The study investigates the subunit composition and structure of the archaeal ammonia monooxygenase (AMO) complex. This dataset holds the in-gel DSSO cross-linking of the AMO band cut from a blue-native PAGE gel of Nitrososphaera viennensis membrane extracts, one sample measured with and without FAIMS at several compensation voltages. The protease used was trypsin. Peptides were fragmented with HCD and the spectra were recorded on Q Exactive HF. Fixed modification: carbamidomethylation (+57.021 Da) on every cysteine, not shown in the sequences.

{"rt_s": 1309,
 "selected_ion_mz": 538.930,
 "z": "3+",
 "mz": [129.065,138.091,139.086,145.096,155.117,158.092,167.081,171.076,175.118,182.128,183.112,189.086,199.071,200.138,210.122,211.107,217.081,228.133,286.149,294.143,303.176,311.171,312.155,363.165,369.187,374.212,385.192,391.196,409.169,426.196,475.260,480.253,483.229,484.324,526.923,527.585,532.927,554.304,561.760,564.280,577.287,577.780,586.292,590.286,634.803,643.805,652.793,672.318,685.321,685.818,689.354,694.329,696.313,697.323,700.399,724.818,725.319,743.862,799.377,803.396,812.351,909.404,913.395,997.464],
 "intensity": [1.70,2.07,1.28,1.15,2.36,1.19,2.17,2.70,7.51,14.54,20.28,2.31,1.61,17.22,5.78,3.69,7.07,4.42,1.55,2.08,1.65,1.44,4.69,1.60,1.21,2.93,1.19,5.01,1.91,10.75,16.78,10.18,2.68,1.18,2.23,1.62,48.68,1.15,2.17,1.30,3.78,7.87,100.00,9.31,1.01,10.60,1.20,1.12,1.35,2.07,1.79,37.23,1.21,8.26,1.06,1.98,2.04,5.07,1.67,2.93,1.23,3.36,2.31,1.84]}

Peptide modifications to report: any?
None.

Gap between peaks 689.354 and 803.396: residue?
The match is asparagine (N): gap 114.042, residue mass 114.043.

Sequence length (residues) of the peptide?
A total of 14 residues.

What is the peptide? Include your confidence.
QVTDPDRNVDTAQR
Estimated confidence: very strong, 99%

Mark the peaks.
y1 = 175.118; y2 = 303.176; y3 = 374.212; y4 = 475.260; y5 = 590.286; y6 = 689.354; y7 = 803.396; y8++ = 480.253; y10++ = 586.292; y11++ = 643.805; y12++ = 694.329; y13++ = 743.862; b2 = 228.133; y1-NH3 = 158.092; y2-NH3 = 286.149; y10-H2O++ = 577.287; y10-NH3++ = 577.780; y11-H2O++ = 634.803; y12-H2O++ = 685.321; y12-NH3++ = 685.818; b2-H2O = 210.122; b2-NH3 = 211.107; b3-H2O = 311.171; b3-NH3 = 312.155; b4-H2O = 426.196; b8-NH3 = 909.404; b10-H2O++ = 561.760; a2 = 200.138; precursor-H2O+++ = 532.927; int. TD-CO = 189.086; int. TD-H2O = 199.071; int. TD = 217.081; int. PDR = 369.187; int. PDRN = 483.229; int. PDRNVD = 697.323

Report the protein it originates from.
Uncharacterized protein (NVIE_016740, A0A060HS03), residues 348 to 361.

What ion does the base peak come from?
Ion: y10++. m/z: 586.292. Corresponds to the last 10 residues (PDRNVDTAQR), charge 2+.

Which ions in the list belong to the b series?
b2.

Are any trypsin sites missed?
1 altogether: after R7.